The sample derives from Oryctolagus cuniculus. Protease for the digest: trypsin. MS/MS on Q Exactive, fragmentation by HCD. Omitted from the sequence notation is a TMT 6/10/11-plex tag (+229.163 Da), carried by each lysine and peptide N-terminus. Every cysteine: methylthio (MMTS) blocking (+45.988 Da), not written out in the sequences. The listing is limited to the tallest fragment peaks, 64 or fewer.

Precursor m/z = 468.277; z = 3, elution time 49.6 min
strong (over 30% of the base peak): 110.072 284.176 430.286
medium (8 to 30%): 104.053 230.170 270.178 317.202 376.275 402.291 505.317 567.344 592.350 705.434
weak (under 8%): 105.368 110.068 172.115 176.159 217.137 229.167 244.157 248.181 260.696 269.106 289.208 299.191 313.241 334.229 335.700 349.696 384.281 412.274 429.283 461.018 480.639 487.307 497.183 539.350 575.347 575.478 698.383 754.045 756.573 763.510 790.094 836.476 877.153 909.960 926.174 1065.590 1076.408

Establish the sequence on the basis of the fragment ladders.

Precursor neutral mass is 1401.809 Da (m/z 468.277, charge state 3+).

Stepping through the y ions from the C-terminus, beginning from water plus a proton (19.018):
y1 376.275: +357.257 = K(+229.16)
y2 505.317: +129.042 = E
y3 592.350: +87.033 = S
y4 705.434: +113.084 = L/I
y5 836.476: +131.042 = M
MH+ - last y ion: 566.34 = an open gap

b series, read from the N-terminus, beginning at a proton (1.007):
b1 317.202: +316.195 = S with the terminal +229.16
b2 430.286: +113.084 = L/I
b3 567.344: +137.058 = H
b4 698.383: +131.039 = M

Match = SLHMLSEK, mass (calc.) = 1401.806 Da. These steps cannot tell L from I.

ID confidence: near certain, 99%
Fragment ions: 104.053 immonium M; 110.072 immonium H; 230.170 whole tag; 244.157 y2-H2O++; 269.106 HM internal; 284.176 b3++; 289.208 a1; 317.202 b1; 349.696 b4++; 376.275 y1; 402.291 a2; 412.274 b2-H2O; 430.286 b2; 487.307 y2-H2O; 505.317 y2; 539.350 a3; 567.344 b3; 592.350 y3; 698.383 b4; 705.434 y4; 836.476 y5